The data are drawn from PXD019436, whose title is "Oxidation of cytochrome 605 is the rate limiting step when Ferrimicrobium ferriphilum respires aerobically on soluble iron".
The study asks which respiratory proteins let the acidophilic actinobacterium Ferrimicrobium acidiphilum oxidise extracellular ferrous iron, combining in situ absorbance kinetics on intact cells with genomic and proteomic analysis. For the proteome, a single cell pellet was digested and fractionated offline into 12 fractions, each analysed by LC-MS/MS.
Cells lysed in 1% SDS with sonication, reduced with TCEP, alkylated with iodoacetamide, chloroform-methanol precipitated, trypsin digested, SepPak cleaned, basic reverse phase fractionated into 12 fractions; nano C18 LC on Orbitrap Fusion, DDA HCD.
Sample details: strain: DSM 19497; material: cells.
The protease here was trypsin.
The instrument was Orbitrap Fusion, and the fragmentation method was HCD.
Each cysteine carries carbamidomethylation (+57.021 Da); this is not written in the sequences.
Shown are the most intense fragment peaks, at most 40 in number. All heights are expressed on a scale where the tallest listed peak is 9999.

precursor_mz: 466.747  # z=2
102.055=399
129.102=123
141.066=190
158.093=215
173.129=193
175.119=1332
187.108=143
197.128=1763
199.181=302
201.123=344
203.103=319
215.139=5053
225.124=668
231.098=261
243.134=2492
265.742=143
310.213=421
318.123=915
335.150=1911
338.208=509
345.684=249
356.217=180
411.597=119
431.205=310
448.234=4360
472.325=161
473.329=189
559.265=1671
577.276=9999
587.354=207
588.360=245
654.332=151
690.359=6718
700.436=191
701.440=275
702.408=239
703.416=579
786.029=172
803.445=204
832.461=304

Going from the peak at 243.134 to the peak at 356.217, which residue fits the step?
Subtraction gives 113.083, which matches the residue mass of leucine or isoleucine (L/I) (113.084).

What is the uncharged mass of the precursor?
First m/z − 1.00728, then × 2: 931.479 Da.

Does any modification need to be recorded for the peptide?
None.

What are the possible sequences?
ELIEICR 99%

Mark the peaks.
y4 = 577.276, y5 = 690.359, a2 = 215.139, y3 = 448.234, b2 = 243.134, y2 = 335.150, y4-H2O = 559.265, y1 = 175.119, y2-NH3 = 318.123, b2-H2O = 225.124, b3-H2O = 338.208, a1 = 102.055, y3-NH3 = 431.205, y5++ = 345.684, y1-NH3 = 158.093, y6 = 803.445, b3 = 356.217